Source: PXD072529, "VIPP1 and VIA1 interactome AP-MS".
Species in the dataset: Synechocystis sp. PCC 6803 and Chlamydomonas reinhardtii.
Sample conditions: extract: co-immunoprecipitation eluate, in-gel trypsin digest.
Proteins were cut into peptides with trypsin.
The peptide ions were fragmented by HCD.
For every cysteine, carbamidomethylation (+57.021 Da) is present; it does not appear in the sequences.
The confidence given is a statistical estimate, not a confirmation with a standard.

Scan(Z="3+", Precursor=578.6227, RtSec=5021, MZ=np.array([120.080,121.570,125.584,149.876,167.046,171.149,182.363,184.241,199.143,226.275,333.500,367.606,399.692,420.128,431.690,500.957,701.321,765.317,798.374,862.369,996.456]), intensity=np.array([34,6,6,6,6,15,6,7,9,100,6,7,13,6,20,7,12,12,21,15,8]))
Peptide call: VVADIVAGFPDDM[Oxidation]VNR (low)
Measured neutral mass: 1732.846 Da
Peak labels: 120.080: F immonium; 171.149: a2; 199.143: b2; 399.692: y7-CH4SO 2+; 431.690: y7 2+; 701.321: y6-CH4SO; 765.317: y6; 798.374: y7-CH4SO; 862.369: y7